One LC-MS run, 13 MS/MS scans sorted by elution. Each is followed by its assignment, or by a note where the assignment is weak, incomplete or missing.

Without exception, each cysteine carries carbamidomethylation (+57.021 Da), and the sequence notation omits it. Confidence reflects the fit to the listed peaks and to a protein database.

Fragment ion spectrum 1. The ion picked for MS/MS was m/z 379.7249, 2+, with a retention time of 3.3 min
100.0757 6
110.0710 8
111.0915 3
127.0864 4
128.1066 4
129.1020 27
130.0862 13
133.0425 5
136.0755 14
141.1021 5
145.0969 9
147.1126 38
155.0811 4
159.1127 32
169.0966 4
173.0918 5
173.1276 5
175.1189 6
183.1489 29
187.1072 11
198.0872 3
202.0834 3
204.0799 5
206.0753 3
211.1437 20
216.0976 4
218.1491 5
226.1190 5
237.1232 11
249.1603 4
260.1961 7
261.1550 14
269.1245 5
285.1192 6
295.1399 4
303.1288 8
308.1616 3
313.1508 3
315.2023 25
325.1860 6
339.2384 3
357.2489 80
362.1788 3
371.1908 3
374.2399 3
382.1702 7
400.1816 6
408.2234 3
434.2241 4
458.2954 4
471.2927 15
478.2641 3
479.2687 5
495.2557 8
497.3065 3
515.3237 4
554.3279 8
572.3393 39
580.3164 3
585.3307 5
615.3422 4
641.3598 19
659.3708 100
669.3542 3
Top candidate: VSGGTPIK
Match probability: 99%
Peak annotations: y1-H2O 129.1020 | y1-NH3 130.0862 | y1 147.1126 | a2 159.1127 | b2-H2O 169.0966 | internal PI-CO 183.1489 | b2 187.1072 | internal GGT-H2O 198.0872 | internal SGG 202.0834 | internal PI 211.1437 | internal GGT 216.0976 | b3-H2O 226.1190 | y5-H2O(2+) 249.1603 | y2 260.1961 | internal SGGT 303.1288 | internal GGTP 313.1508 | y3-H2O 339.2384 | y3 357.2489 | y4 458.2954 | y5-H2O 497.3065 | y6-H2O 554.3279 | y6 572.3393 | y7-H2O 641.3598 | y7 659.3708

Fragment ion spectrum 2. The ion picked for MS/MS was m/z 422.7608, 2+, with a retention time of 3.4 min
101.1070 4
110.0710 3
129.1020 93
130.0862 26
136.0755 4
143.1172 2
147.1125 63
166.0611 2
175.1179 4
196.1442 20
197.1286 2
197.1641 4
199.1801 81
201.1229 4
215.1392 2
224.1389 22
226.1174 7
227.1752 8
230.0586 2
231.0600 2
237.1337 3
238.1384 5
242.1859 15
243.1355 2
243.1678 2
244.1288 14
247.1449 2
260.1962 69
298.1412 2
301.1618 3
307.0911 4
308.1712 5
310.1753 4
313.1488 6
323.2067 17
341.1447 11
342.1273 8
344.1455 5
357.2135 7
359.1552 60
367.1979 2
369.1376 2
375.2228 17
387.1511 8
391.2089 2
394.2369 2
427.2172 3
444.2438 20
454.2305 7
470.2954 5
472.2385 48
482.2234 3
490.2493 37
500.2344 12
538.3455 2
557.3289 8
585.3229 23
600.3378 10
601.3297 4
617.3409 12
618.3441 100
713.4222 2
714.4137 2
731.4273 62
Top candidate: IIKDDIK
Match probability: 80%
Could also be: LLKDDLK (prob. 20%)
Mass alone cannot separate the I and L versions.
Peak annotations, taking the likeliest candidate: immonium K 101.1070 | y1-H2O 129.1020 | y1-NH3 130.0862 | y1 147.1125 | a2 199.1801 | b2 227.1752 | internal DD 231.0600 | y2-H2O 242.1859 | y2-NH3 243.1678 | internal KD 244.1288 | y2 260.1962 | y5-NH3(2+) 301.1618 | internal DDI 344.1455 | y3-H2O 357.2135 | internal KDD 359.1552 | y3 375.2228 | b4 470.2954 | y4-H2O 472.2385 | y4 490.2493 | a5 557.3289 | b5 585.3229 | y5-H2O 600.3378 | y5 618.3441 | y6-H2O 713.4222 | y6 731.4273

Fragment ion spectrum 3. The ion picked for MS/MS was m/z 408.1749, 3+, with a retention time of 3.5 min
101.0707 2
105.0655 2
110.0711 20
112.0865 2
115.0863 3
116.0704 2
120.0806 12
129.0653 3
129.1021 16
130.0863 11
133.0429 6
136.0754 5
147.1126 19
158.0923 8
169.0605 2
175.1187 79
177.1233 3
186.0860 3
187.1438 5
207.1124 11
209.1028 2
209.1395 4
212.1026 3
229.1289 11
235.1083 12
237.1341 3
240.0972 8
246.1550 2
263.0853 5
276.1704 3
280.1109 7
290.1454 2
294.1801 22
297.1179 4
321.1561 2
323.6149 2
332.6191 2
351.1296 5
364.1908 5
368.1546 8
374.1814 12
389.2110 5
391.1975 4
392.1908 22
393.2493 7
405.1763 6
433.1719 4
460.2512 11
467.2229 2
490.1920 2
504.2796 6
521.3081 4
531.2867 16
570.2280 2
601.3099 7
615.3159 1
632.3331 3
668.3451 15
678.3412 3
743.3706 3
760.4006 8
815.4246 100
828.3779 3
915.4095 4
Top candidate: CFSCHAAVDR
Match probability: 99%
Peak annotations: immonium H 110.0711 | immonium R-NH3 112.0865 | immonium F 120.0806 | a1 133.0429 | y1-NH3 158.0923 | y1 175.1187 | a2 280.1109 | y2 290.1454 | y3 389.2110 | y4 460.2512 | y5 531.2867 | y6 668.3451 | y7 828.3779 | y8 915.4095

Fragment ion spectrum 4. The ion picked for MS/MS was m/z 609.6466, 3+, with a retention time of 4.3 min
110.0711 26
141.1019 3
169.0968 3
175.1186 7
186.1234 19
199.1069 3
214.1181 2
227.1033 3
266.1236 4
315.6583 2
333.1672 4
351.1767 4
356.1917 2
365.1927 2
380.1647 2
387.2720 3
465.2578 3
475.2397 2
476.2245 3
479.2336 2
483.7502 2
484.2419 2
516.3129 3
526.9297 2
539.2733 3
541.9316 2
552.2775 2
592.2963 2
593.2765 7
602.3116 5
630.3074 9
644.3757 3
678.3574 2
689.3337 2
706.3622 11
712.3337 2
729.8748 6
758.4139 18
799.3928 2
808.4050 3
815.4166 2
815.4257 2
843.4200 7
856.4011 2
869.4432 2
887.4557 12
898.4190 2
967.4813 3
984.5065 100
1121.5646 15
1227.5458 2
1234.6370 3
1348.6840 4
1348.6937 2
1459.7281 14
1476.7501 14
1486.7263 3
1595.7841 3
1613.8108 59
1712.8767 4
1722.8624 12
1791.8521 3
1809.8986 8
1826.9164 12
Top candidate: NVHQNIHPENQELVR
Match probability: 99%
Peak annotations: immonium H 110.0711 | y1 175.1186 | a2 186.1234 | internal PE-CO 199.1069 | b2 214.1181 | internal PE 227.1033 | internal HQ 266.1236 | b3-H2O 333.1672 | b3 351.1767 | internal QNI 356.1917 | internal VHQ 365.1927 | internal HQN 380.1647 | y3 387.2720 | b4 479.2336 | y8-H2O(2+) 483.7502 | y8-NH3(2+) 484.2419 | y4 516.3129 | y9-H2O(2+) 552.2775 | b5 593.2765 | y5 644.3757 | b6-NH3 689.3337 | b6 706.3622 | y12-H2O(2+) 729.8748 | y6 758.4139 | a7 815.4257 | b7 843.4200 | y7-H2O 869.4432 | y7 887.4557 | y8-NH3 967.4813 | y8 984.5065 | y9 1121.5646 | y11 1348.6937 | y12-NH3 1459.7281 | y12 1476.7501 | y13 1613.8108 | y14 1712.8767 | precursor 1826.9164

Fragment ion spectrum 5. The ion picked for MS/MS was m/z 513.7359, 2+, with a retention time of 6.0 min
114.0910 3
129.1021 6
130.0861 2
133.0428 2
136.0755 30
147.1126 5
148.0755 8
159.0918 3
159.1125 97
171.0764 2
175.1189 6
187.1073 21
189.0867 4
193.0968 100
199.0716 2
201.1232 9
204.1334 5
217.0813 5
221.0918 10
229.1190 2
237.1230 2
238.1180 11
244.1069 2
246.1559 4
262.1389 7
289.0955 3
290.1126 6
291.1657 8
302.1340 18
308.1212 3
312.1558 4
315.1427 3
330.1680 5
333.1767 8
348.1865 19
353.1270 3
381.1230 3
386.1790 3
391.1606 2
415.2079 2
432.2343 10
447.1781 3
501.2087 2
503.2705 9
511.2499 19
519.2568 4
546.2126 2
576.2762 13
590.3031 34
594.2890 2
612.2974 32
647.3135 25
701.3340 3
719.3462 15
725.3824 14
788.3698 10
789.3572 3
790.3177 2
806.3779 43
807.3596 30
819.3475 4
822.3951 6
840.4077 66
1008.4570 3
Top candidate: GYSESAWAR
Match probability: 99%
Peak annotations: immonium Y 136.0755 | immonium W 159.0918 | y1 175.1189 | a2 193.0968 | b2 221.0918 | y2 246.1559 | b3-H2O 290.1126 | b3 308.1212 | y3-NH3 415.2079 | y3 432.2343 | y4 503.2705 | y5 590.3031 | y6-H2O 701.3340 | y6 719.3462 | y7-H2O 788.3698 | y7-NH3 789.3572 | y7 806.3779

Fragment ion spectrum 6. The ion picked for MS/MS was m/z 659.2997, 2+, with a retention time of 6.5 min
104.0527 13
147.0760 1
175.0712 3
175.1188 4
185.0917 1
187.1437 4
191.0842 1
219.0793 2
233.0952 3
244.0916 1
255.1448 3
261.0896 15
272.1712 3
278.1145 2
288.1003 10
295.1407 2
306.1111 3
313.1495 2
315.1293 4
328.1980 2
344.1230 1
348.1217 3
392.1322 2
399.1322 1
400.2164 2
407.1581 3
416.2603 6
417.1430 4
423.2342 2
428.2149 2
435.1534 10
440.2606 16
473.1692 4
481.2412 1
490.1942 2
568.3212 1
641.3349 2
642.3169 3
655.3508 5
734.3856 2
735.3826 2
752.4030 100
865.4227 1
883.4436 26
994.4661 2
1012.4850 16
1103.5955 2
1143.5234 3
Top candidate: SSMEMPSQPAPR
Match probability: 99%
Peak annotations: immonium M 104.0527 | a2 147.0760 | b2 175.0712 | y1 175.1188 | internal PS 185.0917 | internal SM-CO 191.0842 | internal SM 219.0793 | internal ME-CO 233.0952 | y2-NH3 255.1448 | internal ME 261.0896 | y2 272.1712 | a3 278.1145 | b3-H2O 288.1003 | internal PSQ-H2O 295.1407 | b3 306.1111 | internal PSQ 313.1495 | internal SME 348.1217 | internal MEM 392.1322 | a4 407.1581 | b4-H2O 417.1430 | y4-NH3 423.2342 | b4 435.1534 | y4 440.2606 | internal PSQPA 481.2412 | y5 568.3212 | y6 655.3508 | y7-H2O 734.3856 | y7-NH3 735.3826 | y7 752.4030 | y8 883.4436 | y9-H2O 994.4661 | y9 1012.4850 | y10 1143.5234

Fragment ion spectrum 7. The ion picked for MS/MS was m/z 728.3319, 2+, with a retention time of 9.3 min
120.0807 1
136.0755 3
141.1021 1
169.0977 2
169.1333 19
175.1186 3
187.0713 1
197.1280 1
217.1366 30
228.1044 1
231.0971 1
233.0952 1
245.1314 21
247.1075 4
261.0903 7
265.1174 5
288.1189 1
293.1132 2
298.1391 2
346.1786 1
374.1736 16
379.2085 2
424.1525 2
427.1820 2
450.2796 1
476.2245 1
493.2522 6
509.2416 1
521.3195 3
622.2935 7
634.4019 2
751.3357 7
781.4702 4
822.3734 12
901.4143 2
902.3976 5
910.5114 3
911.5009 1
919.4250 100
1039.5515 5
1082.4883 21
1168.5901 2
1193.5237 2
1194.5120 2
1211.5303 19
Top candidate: LMEYPAEENGFR
Match probability: 99%
Peak annotations: immonium F 120.0807 | immonium Y 136.0755 | internal PA-CO 141.1021 | internal PA 169.0977 | y1 175.1186 | a2 217.1366 | internal ME-CO 233.0952 | b2 245.1314 | internal ME 261.0903 | internal EY-CO 265.1174 | internal EY 293.1132 | internal PAE 298.1391 | a3 346.1786 | b3 374.1736 | y3 379.2085 | internal MEY 424.1525 | internal PAEE 427.1820 | y4-NH3 476.2245 | y4 493.2522 | y5 622.2935 | y6 751.3357 | y7 822.3734 | y8-H2O 901.4143 | y8-NH3 902.3976 | y8 919.4250 | y9 1082.4883 | y10-H2O 1193.5237 | y10-NH3 1194.5120 | y10 1211.5303
Likely also present: ADTEEEFLAFRK (2+, m/z 728.36): b2 187.0713 | b3 288.1189 | y3 450.2796 | y4 521.3195 | y5 634.4019 | y6 781.4702 | y7 910.5114 | y8 1039.5515 | y9 1168.5901

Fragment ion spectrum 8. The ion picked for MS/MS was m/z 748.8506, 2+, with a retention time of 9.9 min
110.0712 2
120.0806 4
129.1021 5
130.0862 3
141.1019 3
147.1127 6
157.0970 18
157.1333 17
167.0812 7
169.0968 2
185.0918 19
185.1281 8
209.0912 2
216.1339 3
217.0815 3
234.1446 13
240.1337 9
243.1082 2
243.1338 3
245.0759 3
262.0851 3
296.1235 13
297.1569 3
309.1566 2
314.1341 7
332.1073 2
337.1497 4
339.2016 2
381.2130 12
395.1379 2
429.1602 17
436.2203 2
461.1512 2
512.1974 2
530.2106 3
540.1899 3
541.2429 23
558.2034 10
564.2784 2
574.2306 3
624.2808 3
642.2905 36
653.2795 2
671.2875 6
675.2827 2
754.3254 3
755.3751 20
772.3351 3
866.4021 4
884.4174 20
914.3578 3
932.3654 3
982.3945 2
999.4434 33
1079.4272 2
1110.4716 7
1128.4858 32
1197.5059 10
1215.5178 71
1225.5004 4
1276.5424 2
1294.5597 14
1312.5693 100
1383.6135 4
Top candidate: LAPSEDELTCFSK
Match probability: 99%
Peak annotations: immonium F 120.0806 | y1-H2O 129.1021 | y1-NH3 130.0862 | internal AP-CO 141.1019 | y1 147.1127 | internal PS-CO 157.0970 | a2 157.1333 | internal PS-H2O 167.0812 | internal AP 169.0968 | internal PS 185.0918 | b2 185.1281 | y2-H2O 216.1339 | internal SE 217.0815 | y2 234.1446 | internal EL 243.1338 | internal ED 245.0759 | internal TC 262.0851 | internal PSE-H2O 296.1235 | internal PSE 314.1341 | internal SED 332.1073 | y3 381.2130 | internal CFS 395.1379 | internal PSED 429.1602 | internal SEDE 461.1512 | y4 541.2429 | internal PSEDE 558.2034 | y5-H2O 624.2808 | y5 642.2905 | internal PSEDEL 671.2875 | y6 755.3751 | y7-H2O 866.4021 | y7 884.4174 | y8 999.4434 | y9-H2O 1110.4716 | y9 1128.4858 | y10-H2O 1197.5059 | y10 1215.5178 | y11-H2O 1294.5597 | y11 1312.5693 | y12 1383.6135

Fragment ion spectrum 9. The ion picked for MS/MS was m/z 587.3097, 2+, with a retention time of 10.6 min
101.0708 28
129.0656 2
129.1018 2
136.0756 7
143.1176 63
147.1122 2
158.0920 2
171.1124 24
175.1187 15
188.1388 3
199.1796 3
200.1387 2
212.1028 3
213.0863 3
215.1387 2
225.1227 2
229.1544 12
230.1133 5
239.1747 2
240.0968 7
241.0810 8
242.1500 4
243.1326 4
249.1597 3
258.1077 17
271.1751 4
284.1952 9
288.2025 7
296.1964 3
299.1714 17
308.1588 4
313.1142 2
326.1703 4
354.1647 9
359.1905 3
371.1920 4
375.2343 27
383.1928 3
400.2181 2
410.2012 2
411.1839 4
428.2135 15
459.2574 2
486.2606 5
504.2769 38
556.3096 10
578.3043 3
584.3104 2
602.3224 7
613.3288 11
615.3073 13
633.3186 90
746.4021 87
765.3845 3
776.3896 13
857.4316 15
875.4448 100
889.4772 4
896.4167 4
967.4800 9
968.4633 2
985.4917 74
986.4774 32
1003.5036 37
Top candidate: GLQEIEESLR
Match probability: 99%
Peak annotations: immonium Q 101.0708 | a2 143.1176 | y1-NH3 158.0920 | b2 171.1124 | y1 175.1187 | internal EI-CO 215.1387 | internal EI-H2O 225.1227 | internal QE-CO 230.1133 | internal QE-H2O 240.0968 | internal LQ 242.1500 | internal EI 243.1326 | internal QE 258.1077 | a3 271.1751 | y2 288.2025 | b3 299.1714 | y5-H2O(2+) 308.1588 | internal LQE 371.1920 | y3 375.2343 | a4 400.2181 | b4-H2O 410.2012 | b4-NH3 411.1839 | b4 428.2135 | y4 504.2769 | precursor-H2O(2+) 578.3043 | y5-H2O 615.3073 | y5 633.3186 | y6 746.4021 | y7-H2O 857.4316 | y7 875.4448 | y8-H2O 985.4917 | y8-NH3 986.4774 | y8 1003.5036

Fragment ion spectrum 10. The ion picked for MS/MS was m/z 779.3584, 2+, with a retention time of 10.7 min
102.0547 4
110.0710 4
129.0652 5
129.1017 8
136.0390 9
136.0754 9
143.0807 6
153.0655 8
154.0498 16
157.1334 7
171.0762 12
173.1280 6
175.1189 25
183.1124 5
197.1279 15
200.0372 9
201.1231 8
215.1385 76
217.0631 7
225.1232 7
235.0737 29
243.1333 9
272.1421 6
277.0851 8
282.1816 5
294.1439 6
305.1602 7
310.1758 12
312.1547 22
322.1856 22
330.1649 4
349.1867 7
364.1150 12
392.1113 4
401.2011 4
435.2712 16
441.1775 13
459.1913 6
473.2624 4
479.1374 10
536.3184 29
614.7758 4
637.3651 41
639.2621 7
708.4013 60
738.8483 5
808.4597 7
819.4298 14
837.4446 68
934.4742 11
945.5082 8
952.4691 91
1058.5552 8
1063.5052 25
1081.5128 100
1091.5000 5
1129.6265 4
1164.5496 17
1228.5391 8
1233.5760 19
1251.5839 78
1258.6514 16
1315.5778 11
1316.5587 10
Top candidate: EISM(ox)EDEATTLFR
Match probability: 99%
Peak annotations: a1 102.0547 | internal IS-CO 173.1280 | y1 175.1189 | internal IS-H2O 183.1124 | internal IS 201.1231 | a2 215.1385 | internal SM(ox)-H2O 217.0631 | b2-H2O 225.1232 | internal SM(ox) 235.0737 | b2 243.1333 | internal M(ox)E 277.0851 | y2-NH3 305.1602 | b3-H2O 312.1547 | y2 322.1856 | b3 330.1649 | internal SM(ox)E 364.1150 | internal M(ox)ED 392.1113 | y3 435.2712 | b4-H2O 459.1913 | y4 536.3184 | y10(2+) 614.7758 | y5 637.3651 | y6 708.4013 | y7-H2O 819.4298 | y7 837.4446 | y8 952.4691 | y9-H2O 1063.5052 | y9 1081.5128 | y10-CH4SO 1164.5496 | y10 1228.5391 | y11-CH4SO 1251.5839 | y11 1315.5778

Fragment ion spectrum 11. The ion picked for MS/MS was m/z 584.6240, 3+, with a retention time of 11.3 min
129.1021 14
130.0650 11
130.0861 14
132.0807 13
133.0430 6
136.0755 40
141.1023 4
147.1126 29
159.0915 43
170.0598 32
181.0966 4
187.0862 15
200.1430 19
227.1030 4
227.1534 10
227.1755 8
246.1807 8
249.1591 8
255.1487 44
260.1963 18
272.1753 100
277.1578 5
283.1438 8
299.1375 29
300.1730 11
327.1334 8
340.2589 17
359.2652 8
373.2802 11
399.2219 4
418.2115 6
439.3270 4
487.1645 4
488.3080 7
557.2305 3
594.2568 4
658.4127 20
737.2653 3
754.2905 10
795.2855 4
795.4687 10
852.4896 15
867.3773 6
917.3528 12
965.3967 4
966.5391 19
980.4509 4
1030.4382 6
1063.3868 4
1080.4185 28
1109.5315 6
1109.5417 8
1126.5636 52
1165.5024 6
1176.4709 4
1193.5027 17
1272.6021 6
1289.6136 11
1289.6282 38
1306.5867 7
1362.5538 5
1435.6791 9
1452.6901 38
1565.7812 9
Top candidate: WIYYCNGHGIDILK
Match probability: 99%
Peak annotations: y1-H2O 129.1021 | y1-NH3 130.0861 | immonium C(cam) 133.0430 | immonium Y 136.0755 | y1 147.1126 | immonium W 159.0915 | internal IL 227.1755 | y2 260.1963 | a2 272.1753 | internal YY-CO 299.1375 | b2 300.1730 | internal YY 327.1334 | y3 373.2802 | internal GIDI 399.2219 | internal YYC 487.1645 | y4 488.3080 | y6 658.4127 | y7 795.4687 | y8 852.4896 | y9 966.5391 | y10-NH3 1109.5417 | y10 1126.5636 | y11-NH3 1272.6021 | y11 1289.6282 | b11-NH3 1362.5538 | y12-NH3 1435.6791 | y12 1452.6901 | y13 1565.7812

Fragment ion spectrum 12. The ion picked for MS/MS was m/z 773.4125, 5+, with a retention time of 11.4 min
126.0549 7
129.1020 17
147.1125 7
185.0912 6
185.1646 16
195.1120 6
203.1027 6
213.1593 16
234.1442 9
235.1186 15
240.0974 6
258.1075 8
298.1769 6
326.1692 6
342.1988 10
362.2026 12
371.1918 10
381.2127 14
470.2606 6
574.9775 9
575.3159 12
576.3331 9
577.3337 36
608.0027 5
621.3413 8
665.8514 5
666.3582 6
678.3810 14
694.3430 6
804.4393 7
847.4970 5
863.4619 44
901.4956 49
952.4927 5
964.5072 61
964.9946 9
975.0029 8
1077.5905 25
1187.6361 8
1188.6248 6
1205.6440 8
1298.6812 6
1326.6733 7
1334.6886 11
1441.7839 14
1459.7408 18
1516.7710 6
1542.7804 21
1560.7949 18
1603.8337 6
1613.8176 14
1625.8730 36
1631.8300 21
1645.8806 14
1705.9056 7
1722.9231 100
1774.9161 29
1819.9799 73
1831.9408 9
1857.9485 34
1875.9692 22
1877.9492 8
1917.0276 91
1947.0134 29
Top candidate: TTIPHALLTWRPNSGETAPPPPSPVSEKPLDTISQK
Match probability: 90%
Peak annotations: y1-H2O 129.1020 | y1 147.1125 | b2-H2O 185.0912 | internal PP 195.1120 | b2 203.1027 | internal PH 235.1186 | b3-H2O 298.1769 | internal PLD 326.1692 | y3 362.2026 | internal SPVS 371.1918 | internal PSPV 381.2127 | y16(3+) 574.9775 | internal PPPSPV 575.3159 | y5 576.3331 | b6 621.3413 | y7 804.4393 | b8 847.4970 | y8 901.4956 | b18-H2O(2+) 964.9946 | y13 1441.7839 | y15 1625.8730 | b15 1645.8806 | y16-NH3 1705.9056 | y16 1722.9231 | b16 1774.9161 | y17 1819.9799 | b17-H2O 1857.9485 | b17 1875.9692 | y18 1917.0276 | b18 1947.0134

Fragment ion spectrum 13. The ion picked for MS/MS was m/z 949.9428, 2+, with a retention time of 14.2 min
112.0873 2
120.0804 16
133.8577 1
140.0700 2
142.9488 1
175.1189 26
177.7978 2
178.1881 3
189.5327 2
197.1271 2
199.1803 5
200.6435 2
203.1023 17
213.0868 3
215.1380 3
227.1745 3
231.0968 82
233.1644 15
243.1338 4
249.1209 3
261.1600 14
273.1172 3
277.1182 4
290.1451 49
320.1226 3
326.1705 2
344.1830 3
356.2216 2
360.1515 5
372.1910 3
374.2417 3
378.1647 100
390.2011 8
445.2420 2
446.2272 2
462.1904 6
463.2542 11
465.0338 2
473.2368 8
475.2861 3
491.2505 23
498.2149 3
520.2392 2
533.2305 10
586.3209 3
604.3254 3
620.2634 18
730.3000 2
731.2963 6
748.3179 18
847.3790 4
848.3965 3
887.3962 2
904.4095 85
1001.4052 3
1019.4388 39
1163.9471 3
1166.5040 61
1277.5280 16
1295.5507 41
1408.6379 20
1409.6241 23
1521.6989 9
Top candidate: TEFLIEFDGVQSAGDDR
Match probability: 99%
Peak annotations: immonium R-NH3 112.0873 | immonium F 120.0804 | y1 175.1189 | internal LI-CO 199.1803 | a2 203.1023 | b2-H2O 213.0868 | internal IE-CO 215.1380 | internal LI 227.1745 | b2 231.0968 | internal FL-CO 233.1644 | internal IE 243.1338 | internal EF-CO 249.1209 | internal FL 261.1600 | y2-NH3 273.1172 | internal EF 277.1182 | y2 290.1451 | internal FDG 320.1226 | b3-H2O 360.1515 | internal EFL-H2O 372.1910 | internal FLI 374.2417 | b3 378.1647 | internal EFL 390.2011 | y4 462.1904 | a4 463.2542 | b4-H2O 473.2368 | b4 491.2505 | y5 533.2305 | b5-H2O 586.3209 | b5 604.3254 | y6 620.2634 | y7-H2O 730.3000 | y7-NH3 731.2963 | y7 748.3179 | y8 847.3790 | y9-NH3 887.3962 | y9 904.4095 | y10 1019.4388 | y11 1166.5040 | y12-H2O 1277.5280 | y12 1295.5507 | y13 1408.6379 | y14 1521.6989

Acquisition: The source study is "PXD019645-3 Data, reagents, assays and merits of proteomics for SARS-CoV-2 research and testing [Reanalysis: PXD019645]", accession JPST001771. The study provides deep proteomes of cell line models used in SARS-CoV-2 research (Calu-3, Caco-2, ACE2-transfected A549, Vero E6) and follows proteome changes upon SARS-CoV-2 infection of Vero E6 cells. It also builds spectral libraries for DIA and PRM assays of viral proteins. Peptides were produced with trypsin as the protease. The mass spectrometer was Orbitrap Fusion Lumos.